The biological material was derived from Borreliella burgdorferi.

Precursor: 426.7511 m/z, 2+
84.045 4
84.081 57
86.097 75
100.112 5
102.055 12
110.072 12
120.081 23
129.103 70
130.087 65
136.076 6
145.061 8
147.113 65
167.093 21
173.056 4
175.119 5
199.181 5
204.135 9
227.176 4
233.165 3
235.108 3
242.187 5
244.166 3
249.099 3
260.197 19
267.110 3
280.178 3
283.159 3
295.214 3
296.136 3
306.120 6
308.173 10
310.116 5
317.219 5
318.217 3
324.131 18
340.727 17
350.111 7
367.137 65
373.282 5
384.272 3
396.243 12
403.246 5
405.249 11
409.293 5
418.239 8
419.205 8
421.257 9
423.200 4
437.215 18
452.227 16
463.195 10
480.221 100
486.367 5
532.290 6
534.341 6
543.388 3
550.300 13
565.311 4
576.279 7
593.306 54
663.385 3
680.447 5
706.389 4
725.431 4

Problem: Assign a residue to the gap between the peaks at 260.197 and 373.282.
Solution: Gap: 113.085 | Match: leucine or isoleucine (L/I) | Residue mass: 113.084

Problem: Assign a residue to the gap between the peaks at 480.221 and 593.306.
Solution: Peak-to-peak difference 113.085; matches leucine or isoleucine (L/I), residue mass 113.084.

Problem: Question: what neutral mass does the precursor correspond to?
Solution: 851.488 Da, where the mass equals 2 times (m/z − 1.00728).

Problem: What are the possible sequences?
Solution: KT(+79.97)LGLLK
Assignment confidence: almost certain

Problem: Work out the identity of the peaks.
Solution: 84.081 = immonium K-NH3; 86.097 = immonium L/I; 129.103 = y1-H2O; 130.087 = y1-NH3; 147.113 = y1; 199.181 = int LL-CO; 227.176 = int LL; 242.187 = y2-H2O; 260.197 = y2; 310.116 = b2; 373.282 = y3; 418.239 = prec-NH3^2; 423.200 = b3; 452.227 = a4; 463.195 = b4-NH3; 480.221 = b4; 543.388 = y5; 565.311 = a5; 576.279 = b5-NH3; 593.306 = b5; 706.389 = b6